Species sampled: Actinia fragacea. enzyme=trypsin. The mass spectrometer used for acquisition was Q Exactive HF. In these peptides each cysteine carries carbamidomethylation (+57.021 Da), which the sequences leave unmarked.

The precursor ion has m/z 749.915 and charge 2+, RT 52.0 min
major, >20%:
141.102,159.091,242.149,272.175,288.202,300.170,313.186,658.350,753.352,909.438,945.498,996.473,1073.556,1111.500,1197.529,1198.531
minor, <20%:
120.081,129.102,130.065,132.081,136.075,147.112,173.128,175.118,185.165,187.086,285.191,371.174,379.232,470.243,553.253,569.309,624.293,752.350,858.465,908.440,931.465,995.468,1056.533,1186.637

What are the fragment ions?
y1+ = 175.118 | b3+ = 242.149 | a4+ = 285.191 | y2+ = 288.202 | b4+ = 313.186 | y6+ = 658.350 | y8+ = 858.465 | y9+ = 945.498 | y10-NH3+ = 1056.533 | y10+ = 1073.556 | y11+ = 1186.637

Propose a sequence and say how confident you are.
ALGAIQSSLPASDLR (confidence 0.99)
Apparently also in the isolation window: LWSDSGVQACFAR (2+), giving b2+ = 300.170 | y4+ = 553.253 | y5+ = 624.293 | y6+ = 752.350 | y8+ = 908.440 | y9+ = 995.468 | y11+ = 1197.529